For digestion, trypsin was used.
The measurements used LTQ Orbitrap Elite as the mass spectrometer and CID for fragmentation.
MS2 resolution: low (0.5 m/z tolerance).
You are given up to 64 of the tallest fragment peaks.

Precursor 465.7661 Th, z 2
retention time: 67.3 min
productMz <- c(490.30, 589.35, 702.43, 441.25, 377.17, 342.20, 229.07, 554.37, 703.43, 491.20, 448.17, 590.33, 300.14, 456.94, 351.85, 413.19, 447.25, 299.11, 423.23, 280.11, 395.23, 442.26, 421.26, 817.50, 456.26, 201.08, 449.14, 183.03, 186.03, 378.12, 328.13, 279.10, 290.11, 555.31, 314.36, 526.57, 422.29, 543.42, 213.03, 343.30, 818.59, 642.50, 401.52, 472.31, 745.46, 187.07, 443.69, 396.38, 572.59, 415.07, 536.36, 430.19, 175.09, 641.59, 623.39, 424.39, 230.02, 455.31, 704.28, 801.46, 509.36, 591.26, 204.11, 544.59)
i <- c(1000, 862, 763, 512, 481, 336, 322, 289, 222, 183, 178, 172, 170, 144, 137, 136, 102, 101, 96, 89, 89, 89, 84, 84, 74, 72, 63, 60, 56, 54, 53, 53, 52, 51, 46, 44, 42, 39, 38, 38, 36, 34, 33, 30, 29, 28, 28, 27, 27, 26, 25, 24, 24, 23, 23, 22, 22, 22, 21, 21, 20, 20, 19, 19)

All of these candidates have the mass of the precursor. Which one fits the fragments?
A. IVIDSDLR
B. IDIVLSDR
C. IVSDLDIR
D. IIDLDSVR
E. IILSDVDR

B, IDIVLSDR. In terms of matched b and y ions, the counts are 5 for A, 13 for B, 5 for C, 6 for D and 6 for E.

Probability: 99%
Assignments: 490.30 = y4, 589.35 = y5, 702.43 = y6, 441.25 = b4, 377.17 = y3, 342.20 = b3, 229.07 = b2, 554.37 = b5, 703.43 = y6 M+1, 491.20 = y4 M+1, 590.33 = y5 M+1, 456.94 = prec-H2O^2+, 351.85 = y6^2+, 423.23 = b4-H2O, 442.26 = b4 M+1, 817.50 = y7, 201.08 = a2, 378.12 = y3 M+1, 290.11 = y2, 555.31 = b5 M+1, 818.59 = y7 M+1, 472.31 = y4-H2O, 536.36 = b5-H2O, 175.09 = y1, 623.39 = b6-H2O, 424.39 = b4-H2O M+1